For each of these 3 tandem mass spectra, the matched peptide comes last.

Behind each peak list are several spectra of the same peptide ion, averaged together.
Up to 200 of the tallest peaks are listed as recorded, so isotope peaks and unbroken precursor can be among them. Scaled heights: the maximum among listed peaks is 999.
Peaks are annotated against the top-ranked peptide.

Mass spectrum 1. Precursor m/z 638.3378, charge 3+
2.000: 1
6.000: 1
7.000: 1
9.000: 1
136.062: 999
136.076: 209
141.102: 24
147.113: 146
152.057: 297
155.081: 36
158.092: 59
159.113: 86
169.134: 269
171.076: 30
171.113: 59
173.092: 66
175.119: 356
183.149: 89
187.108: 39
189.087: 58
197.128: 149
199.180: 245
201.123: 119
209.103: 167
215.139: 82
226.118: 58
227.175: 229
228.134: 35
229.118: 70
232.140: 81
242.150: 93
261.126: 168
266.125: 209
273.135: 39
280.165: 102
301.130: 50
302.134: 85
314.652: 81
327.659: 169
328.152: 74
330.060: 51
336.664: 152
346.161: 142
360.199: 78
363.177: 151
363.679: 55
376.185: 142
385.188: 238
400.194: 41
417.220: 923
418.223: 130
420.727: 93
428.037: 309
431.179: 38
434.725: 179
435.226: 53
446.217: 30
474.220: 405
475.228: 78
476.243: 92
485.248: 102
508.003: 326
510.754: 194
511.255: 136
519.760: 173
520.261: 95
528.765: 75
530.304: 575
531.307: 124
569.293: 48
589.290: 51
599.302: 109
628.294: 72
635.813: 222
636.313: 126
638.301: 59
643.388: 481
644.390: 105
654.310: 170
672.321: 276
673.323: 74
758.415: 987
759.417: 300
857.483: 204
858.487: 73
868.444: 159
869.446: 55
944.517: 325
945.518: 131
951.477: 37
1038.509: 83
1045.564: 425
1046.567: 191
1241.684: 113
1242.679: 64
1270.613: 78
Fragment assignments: y7 758.415, y4 417.220, y5 530.304, y6 643.388, y10 1045.564, b4 474.220, y1 175.119, y9 944.517, y7 M+1 759.417, b6 672.321, int. PV-CO 169.134, int. LL-CO 199.180, b7^2 385.188, int. LL 227.175, b12^2 635.813, int. HQ 266.125, y8 857.483, y10 M+1 1046.567, b8^2 434.725, b10-H2O^2 519.760, b6-H2O 654.310, b6-H2O^2 327.659, b2 209.103, b8 868.444, b6^2 336.664, int. HQP 363.177, int. PV 197.128, b3 346.161, b7-H2O^2 376.185, y9 M+1 945.518, y4 M+1 418.223, b12^2 M+1 636.313, y5 M+1 531.307, int. VT 201.123, y12 1241.684, int. PVTSVD 599.302, y6 M+1 644.390, b9^2 485.248, b10-H2O^2 M+1 520.261, b9-H2O^2 476.243, int. SV-CO 159.113, int. SVD 302.134, b10-H2O 1038.509, y2 232.140, b12 1270.613, b4 M+1 475.228, y3 360.199, b10^2 528.765, b6 M+1 673.323, b3-H2O 328.152, y8 M+1 858.487, int. DL 229.118, y12 M+1 1242.679, int. LG 171.113, y1-NH3 158.092, int. QP 226.118, int. TS 189.087, b8 M+1 869.446, b8^2 M+1 435.226, b11-H2O^2 569.293, y4-NH3 400.194, int. SV 187.108, b9-H2O 951.477, int. TS-H2O 171.076
Proposed peptide: AHHQPTPVTSVDLLGQGR, probability 0.99
Cleavages seen: 15 of 17; Organism: Escherichia coli

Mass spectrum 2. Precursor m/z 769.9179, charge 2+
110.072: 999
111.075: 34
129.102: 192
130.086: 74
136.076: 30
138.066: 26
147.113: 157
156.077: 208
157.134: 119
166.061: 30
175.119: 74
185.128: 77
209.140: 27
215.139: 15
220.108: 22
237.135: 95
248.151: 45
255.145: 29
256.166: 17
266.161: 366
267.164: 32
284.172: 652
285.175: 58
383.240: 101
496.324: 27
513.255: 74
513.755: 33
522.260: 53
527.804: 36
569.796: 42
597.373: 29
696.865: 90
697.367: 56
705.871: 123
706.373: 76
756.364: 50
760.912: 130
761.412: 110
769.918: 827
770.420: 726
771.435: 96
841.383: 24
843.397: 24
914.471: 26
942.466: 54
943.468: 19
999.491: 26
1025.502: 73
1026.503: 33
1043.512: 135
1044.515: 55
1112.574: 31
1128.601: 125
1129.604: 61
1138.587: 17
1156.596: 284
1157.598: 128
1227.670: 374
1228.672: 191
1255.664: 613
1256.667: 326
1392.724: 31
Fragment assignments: imm. H 110.072, prec^2 769.918, prec^2 M+1 770.420, y2 284.172, b12 1255.664, a12 1227.670, y2-H2O 266.161, b12 M+1 1256.667, b11 1156.596, y1-H2O 129.102, a12 M+1 1228.672, y1 147.113, b10 1043.512, prec-H2O^2 760.912, b11 M+1 1157.598, a11 1128.601, a2 157.134, prec-H2O^2 M+1 761.412, y3 383.240, int. VH 237.135, b13^2 696.865, b2 185.128, y1-NH3 130.086, b10-H2O^2 513.255, b10-H2O 1025.502, a11 M+1 1129.604, y2 M+1 285.175, b13^2 M+1 697.367, b10 M+1 1044.515, b9 942.466, b10^2 522.260, b7 756.364, b11-H2O^2 569.796, y9^2 527.804, imm. H M+1 111.075, b10-H2O^2 M+1 513.755, b10-H2O M+1 1026.503, y2-H2O M+1 267.164, b13 1392.724, y5 597.373, int. VH-CO 209.140, y4 496.324, a9 914.471, b8 843.397, b9 M+1 943.468, b11-H2O 1138.587, b3 256.166, int. TL 215.139
Proposed peptide: AIANDRDSVTLVHK, probability 0.99
Cleavages seen: 10 of 13; Organism: Escherichia coli

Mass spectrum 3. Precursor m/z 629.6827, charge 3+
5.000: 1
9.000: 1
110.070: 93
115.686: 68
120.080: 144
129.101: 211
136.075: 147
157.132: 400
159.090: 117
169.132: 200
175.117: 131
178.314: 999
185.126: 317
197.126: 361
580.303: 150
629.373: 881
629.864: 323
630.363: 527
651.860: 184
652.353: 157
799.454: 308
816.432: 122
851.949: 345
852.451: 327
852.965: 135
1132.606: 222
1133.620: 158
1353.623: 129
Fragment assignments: a2 157.132, y16^2 851.949, y16^2 M+1 852.451, b2 185.126, y10 1132.606, y12^2 651.860, y10 M+1 1133.620, y12^2 M+1 652.353, y16^2 M+2 852.965, y1 175.117, y15^2 816.432, imm. W 159.090
Proposed peptide: ALAESIGITVEKSWGLGR, probability 0.90
Cleavages seen: 5 of 17; Organism: Escherichia coli

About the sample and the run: organism=Escherichia coli. Fragmentation type: HCD.